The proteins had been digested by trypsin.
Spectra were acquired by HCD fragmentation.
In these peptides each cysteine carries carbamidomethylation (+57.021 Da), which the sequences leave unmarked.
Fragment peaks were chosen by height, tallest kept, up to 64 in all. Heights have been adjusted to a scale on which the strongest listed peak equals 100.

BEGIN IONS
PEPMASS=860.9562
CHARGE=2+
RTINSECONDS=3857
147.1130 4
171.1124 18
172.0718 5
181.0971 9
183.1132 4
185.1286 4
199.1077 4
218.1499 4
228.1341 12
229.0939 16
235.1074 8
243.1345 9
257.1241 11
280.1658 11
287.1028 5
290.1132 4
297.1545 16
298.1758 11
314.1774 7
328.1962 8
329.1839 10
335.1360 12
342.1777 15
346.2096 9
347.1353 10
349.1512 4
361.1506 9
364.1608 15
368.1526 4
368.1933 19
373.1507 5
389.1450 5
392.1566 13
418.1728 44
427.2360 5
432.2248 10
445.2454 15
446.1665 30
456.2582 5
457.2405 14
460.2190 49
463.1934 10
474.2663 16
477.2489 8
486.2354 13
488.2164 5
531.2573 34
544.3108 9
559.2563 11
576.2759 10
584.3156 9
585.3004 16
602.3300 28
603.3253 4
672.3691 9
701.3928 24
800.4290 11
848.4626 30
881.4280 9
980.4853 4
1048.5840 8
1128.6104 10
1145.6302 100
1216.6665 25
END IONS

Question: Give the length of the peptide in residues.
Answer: Residues: 16.

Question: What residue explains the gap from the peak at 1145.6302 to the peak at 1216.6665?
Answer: Gap: 71.0363 | Match: alanine (A) | Residue mass: 71.0371

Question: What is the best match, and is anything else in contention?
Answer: LGGNYAPTVFVQQQAK (confidence 0.99)

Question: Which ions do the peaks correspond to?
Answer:
y1: 147.11
b2: 171.11
internal GN: 172.07
internal PT-18: 181.10
internal PT: 199.11
y2: 218.15
b3: 228.13
internal GGN: 229.09
internal YA: 235.11
internal QQ: 257.12
internal PTV-18: 280.17
internal PTV: 298.18
y3-18: 328.20
y3-17: 329.18
internal GNY: 335.14
b4: 342.18
y3: 346.21
internal NYA: 349.15
internal GGNY: 392.16
internal PTVF: 445.25
y4-18: 456.26
y4-17: 457.24
y4: 474.27
b5-17: 488.22
internal PTVFV: 544.31
b6-17: 559.26
b6: 576.28
y5-17: 585.30
y5: 602.33
internal PTVFVQ: 672.37
y6: 701.39
y7: 848.46
y9: 1048.58
y10-17: 1128.61
y10: 1145.63
y11: 1216.67

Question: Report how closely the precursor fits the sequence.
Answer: Expected m/z 860.9545; deviation +2.0 ppm.